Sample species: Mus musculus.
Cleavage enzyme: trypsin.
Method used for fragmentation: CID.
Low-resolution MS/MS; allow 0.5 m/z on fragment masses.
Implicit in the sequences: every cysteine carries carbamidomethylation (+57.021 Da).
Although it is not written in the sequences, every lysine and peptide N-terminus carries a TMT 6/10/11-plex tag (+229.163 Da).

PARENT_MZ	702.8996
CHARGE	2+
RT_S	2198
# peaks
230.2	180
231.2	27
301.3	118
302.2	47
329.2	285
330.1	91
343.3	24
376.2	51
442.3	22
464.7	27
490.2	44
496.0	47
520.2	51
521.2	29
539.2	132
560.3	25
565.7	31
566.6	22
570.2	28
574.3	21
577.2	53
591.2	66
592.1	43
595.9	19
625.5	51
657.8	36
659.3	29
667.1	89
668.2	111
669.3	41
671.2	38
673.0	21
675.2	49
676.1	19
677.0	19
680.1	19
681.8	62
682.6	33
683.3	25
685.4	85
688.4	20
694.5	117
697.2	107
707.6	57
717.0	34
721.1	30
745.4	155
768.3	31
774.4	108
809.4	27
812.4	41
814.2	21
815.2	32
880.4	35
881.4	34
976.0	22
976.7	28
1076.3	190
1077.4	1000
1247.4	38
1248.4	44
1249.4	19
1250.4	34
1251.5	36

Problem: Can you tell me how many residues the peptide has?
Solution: Peptide length = 9 residues.

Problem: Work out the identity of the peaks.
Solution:
a1: 301.3
b1: 329.2
y1: 376.2
y7(2+): 490.2
y3: 520.2
y8(2+): 539.2
y4-17: 574.3
y4: 591.2
b4-18: 667.1
b4: 685.4
b5: 814.2
y6: 880.4
y8: 1076.3

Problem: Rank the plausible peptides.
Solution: VPVCEAGSK
Est. probability: 99%
Alternatives: none

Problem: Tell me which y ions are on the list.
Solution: y1, y3, y4, y6, y7 and y8.